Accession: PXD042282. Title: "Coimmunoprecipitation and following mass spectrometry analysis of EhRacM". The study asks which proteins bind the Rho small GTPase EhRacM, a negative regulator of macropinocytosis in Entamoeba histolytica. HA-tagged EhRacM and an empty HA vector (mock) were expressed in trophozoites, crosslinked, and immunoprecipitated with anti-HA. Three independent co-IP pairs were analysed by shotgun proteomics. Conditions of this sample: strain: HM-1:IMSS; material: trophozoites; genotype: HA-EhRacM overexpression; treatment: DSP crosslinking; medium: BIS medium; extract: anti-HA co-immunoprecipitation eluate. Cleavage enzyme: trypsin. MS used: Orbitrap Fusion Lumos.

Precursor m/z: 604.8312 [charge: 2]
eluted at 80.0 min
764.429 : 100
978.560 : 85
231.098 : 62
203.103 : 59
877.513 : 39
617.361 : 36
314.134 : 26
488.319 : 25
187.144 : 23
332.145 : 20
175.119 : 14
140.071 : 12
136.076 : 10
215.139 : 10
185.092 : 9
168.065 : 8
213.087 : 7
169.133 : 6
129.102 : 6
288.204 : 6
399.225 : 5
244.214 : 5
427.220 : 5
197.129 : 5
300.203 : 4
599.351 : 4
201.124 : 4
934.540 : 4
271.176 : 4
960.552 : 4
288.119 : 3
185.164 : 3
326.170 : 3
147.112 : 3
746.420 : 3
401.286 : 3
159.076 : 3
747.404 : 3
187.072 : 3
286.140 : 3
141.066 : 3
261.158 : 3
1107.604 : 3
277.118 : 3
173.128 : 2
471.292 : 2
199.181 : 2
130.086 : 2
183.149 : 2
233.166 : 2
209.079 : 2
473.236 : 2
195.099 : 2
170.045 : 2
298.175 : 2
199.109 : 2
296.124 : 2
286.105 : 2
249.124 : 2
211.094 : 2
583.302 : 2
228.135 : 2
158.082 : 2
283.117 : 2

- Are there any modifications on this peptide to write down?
  None to report.

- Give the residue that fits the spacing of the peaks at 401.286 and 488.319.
  The difference is 87.033, which corresponds to serine (S), residue mass 87.032.

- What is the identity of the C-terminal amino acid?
  Residue: arginine (R).

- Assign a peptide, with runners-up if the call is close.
  TETLFESLLR
Certainty: 0.99

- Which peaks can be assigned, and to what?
  175.119 = y1; 288.204 = y2; 401.286 = y3; 488.319 = y4; 617.361 = y5; 764.429 = y6; 877.513 = y7; 978.560 = y8; 1107.604 = y9; 231.098 = b2; 332.145 = b3; 271.176 = y2-NH3; 471.292 = y4-NH3; 599.351 = y5-H2O; 746.420 = y6-H2O; 747.404 = y6-NH3; 960.552 = y8-H2O; 213.087 = b2-H2O; 314.134 = b3-H2O; 427.220 = b4-H2O; 203.103 = a2; 173.128 = internal SL-CO; 187.144 = internal TL-CO; 197.129 = internal TL-H2O; 201.124 = internal SL; 215.139 = internal TL; 233.166 = internal LF-CO; 249.124 = internal FE-CO; 261.158 = internal LF; 277.118 = internal FE

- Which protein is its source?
  Rho guanine nucleotide exchange factor, putative (EHI_099690, C4M6H2), residues 435 to 444.

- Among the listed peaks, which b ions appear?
  b2 and b3.

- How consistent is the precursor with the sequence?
  The m/z calculates to 604.8297, so the error is +2.5 ppm.